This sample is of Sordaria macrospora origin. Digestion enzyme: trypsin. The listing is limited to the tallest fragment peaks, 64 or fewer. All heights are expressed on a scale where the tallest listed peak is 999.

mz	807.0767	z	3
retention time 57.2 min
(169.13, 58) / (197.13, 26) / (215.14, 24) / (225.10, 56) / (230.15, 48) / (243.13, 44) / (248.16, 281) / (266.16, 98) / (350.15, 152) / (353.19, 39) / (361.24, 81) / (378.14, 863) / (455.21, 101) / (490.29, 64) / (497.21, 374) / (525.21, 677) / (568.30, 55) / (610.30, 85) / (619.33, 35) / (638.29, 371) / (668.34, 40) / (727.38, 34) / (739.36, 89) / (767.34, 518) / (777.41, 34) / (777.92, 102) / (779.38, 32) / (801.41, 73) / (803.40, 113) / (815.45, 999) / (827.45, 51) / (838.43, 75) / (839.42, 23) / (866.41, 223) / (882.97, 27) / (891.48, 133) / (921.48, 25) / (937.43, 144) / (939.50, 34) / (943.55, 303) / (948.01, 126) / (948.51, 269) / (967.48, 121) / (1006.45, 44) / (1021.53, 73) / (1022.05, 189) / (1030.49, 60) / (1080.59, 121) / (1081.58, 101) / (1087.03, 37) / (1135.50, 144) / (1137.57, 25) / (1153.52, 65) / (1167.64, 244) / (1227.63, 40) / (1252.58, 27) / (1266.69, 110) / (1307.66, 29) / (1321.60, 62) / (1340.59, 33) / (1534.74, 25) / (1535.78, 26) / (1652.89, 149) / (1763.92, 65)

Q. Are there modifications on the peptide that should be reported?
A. Yes, namely cyclisation to pyroglutamate on the N-terminus.

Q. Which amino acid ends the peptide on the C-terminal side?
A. Lysine (K).

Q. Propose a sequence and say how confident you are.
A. {"[-17.0265]-QEHFLEVASEVSHKPVEEITK": "very high, 99%"}

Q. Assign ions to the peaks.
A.
y2 +TK	248.16
y3 +I	361.24
y4 +E	490.29
y5 +E	619.33
y7 +PV	815.45
y8 +K	943.55
y9 +H	1080.59
y10 +S	1167.64
y14^2	777.41
y15 +V	1652.89
y17^2 +LE	948.01
b3 +[-17.0265]-QEH	378.14
b4 +F	525.21
b5 +L	638.29
b6 +E	767.34
b7 +V	866.41
b8 +A	937.43
b10 +SE	1153.52
b11 +V	1252.58
y2-18	230.15
y16-18	1763.92
y17-17^2	939.50
b10-18	1135.50
b12-18	1321.60
a3	350.15
a4	497.21
a5	610.30
internal PV-28	169.13
internal PV	197.13
internal IT	215.14
internal SH	225.10
internal LE	243.13
internal HK	266.16
internal SHK	353.19
internal PVEE	455.21
internal PVEEI	568.30
y17^2 iso1	948.51